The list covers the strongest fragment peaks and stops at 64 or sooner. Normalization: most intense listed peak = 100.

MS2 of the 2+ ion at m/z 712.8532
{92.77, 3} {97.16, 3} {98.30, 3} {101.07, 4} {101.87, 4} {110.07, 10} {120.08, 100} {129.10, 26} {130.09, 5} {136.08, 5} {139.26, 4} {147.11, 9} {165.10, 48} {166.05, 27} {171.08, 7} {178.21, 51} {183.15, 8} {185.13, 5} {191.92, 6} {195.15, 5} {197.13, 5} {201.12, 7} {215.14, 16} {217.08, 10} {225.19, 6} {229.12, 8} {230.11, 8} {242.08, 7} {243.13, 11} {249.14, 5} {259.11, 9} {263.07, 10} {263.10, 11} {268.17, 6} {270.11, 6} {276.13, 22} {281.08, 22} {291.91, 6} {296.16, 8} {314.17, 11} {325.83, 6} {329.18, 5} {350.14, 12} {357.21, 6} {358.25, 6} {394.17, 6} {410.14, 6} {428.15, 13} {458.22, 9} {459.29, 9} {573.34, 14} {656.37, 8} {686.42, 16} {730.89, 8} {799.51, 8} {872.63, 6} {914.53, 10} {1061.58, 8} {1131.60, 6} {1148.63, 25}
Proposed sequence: EIALTQIDIFDM[+15.9949]
Probability correct: 99%
Close rivals: none
Molecular formula: C63H101N13O22S
Calculated mass: 1423.6905 Da
Precursor error: +1.0 ppm
Observed mass: 1423.692 Da
Order not shown by the fragments: E1-I2, L4-Q6, I7-I9
Peak labels: 101.07 (imm. Q) | 120.08 (imm. F) | 166.05 (y1) | 215.14 (a2) | 217.08 (y2-CH4SO) | 243.13 (b2) | 263.07 (y2-H2O) | 281.08 (y2) | 296.16 (b3-H2O) | 314.17 (b3) | 410.14 (y3-H2O) | 428.15 (y3) | 458.22 (int TQID) | 656.37 (b6)

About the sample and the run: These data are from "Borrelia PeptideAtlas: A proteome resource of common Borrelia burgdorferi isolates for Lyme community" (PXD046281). The sample material stems from Borreliella burgdorferi. Conditions of this sample: run type: fraction series; strain: B31-5A4; extract: total proteome, high pH reversed-phase fractionation; fraction: fraction 13.